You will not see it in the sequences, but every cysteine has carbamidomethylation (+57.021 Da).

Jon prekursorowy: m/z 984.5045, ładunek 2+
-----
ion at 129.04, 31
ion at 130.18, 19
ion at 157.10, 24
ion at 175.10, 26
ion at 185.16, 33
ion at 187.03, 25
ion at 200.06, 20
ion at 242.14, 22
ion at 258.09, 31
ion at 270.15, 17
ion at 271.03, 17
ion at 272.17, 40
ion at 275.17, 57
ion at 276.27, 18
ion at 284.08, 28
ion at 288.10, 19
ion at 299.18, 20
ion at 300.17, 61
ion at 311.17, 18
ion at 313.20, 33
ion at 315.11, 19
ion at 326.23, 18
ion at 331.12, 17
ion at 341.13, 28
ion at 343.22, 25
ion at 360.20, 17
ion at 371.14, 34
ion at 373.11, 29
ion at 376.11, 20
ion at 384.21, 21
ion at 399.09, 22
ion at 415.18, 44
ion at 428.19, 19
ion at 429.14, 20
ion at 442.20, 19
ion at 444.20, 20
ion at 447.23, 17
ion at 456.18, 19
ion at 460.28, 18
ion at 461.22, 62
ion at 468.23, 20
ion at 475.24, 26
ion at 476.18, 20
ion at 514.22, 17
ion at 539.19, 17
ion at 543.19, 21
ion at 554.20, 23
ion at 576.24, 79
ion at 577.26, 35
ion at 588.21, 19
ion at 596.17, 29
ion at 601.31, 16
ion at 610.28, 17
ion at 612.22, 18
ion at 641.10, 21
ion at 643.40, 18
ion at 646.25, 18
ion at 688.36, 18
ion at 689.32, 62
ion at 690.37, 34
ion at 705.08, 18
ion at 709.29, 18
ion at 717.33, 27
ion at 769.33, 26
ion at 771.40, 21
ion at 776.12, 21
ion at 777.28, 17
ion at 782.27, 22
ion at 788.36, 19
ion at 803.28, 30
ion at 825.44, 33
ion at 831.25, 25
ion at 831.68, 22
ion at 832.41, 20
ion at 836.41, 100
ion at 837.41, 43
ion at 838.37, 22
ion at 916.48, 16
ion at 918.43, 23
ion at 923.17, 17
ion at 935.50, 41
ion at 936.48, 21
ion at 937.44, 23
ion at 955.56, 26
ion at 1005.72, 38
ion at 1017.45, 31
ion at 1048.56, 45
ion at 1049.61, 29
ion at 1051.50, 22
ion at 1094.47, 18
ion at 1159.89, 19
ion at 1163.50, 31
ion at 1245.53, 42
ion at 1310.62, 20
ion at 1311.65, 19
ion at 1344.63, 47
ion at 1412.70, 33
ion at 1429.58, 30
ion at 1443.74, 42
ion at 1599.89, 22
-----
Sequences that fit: {"LADAGETFDLVFIDADKK": 0.99}
PTMs: none | Elemental formula: C89H138N20O30 | Calculated mass: 1966.9888 Da | From protein: Caffeoyl-CoA O-methyltransferase (Tery_2976, Q110E0) | Precursor neutral mass: 1966.994 Da
Matched peaks: 836.41: y(7)+; 576.24: y(5)+; 689.32: y(6)+; 461.22: y(4)+; 300.17: b(3)+; 275.17: y(2)+; 1048.56: y(9)+; 837.41: y(7)+ isotope; 935.50: y(8)+; 272.17: a(3)+; 577.26: y(5)+ isotope; 690.37: y(6)+ isotope; 371.14: b(4)+; 185.16: b(2)+; 129.04: y(1)-H2O+; 1163.50: y(10)+; 258.09: y(2)-NH3+; 1049.61: y(9)+ isotope; 343.22: a(4)+; 157.10: a(2)+; 918.43: y(8)-NH3+; 936.48: y(8)+ isotope; 444.20: y(4)-NH3+; 1310.62: y(11)+; 428.19: b(5)+; 1311.65: y(11)+ isotope; 539.19: b(6)-H2O+

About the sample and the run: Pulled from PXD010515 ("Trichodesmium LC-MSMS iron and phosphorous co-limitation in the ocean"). The biological material was derived from Trichodesmium erythraeum IMS101. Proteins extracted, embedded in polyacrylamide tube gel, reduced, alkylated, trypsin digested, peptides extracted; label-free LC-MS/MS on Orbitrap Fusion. Protein cleavage by trypsin. Tandem mass spectra were obtained on Orbitrap Fusion. Fragment m/z values are accurate only to about 0.5.